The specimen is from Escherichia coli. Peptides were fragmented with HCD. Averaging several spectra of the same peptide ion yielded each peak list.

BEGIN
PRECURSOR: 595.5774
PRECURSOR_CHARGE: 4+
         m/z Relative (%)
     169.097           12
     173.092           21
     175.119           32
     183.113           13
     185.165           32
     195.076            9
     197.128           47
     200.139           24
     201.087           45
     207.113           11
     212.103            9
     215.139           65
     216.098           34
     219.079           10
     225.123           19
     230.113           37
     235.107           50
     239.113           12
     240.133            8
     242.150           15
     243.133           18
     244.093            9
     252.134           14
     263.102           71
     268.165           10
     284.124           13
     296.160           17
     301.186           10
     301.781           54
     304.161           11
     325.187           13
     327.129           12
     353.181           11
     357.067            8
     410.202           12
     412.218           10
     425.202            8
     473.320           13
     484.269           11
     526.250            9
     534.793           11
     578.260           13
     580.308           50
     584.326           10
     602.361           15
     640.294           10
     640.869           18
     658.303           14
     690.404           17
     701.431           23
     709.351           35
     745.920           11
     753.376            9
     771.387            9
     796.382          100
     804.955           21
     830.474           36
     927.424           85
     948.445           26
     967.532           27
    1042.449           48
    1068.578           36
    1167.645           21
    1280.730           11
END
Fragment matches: y_4+ = 473.320 | y_5+ +E = 602.361 | y_6+ +V = 701.431 | y_7+ +E = 830.474 | y_8+ +H = 967.532 | y_8++ = 484.269 | y_9+ +T = 1068.578 | y_9++ = 534.793 | y_10+ +V = 1167.645 | y_10++ = 584.326 | y_11+ +I = 1280.730 | y_11++ = 640.869 | y_12++ +V = 690.404 | y_14++ +TQ = 804.955 | b_2+ +EL = 243.133 | b_6+ = 658.303 | b_7+ +I = 771.387 | y_13-NH3++ = 745.920 | b_2-H2O+ = 225.123 | b_3-H2O+ = 296.160 | b_4-H2O+ = 425.202 | b_5-H2O+ = 526.250 | b_6-H2O+ = 640.294 | b_7-H2O+ = 753.376 | a_2+ = 215.139
Hits:
#1 ELAETNITQVIVTHEVEVARK (confidence 0.99)
Monoisotopic mass: 2378.2805 Da
Share of listed intensity explained: 31%
Protein match: Arginine transport ATP-binding protein ArtP (artP, P0AAF6)
Residues: 186-206
Order not shown by the fragments: E1-L2, A3-N6, T8-Q9, V18-K21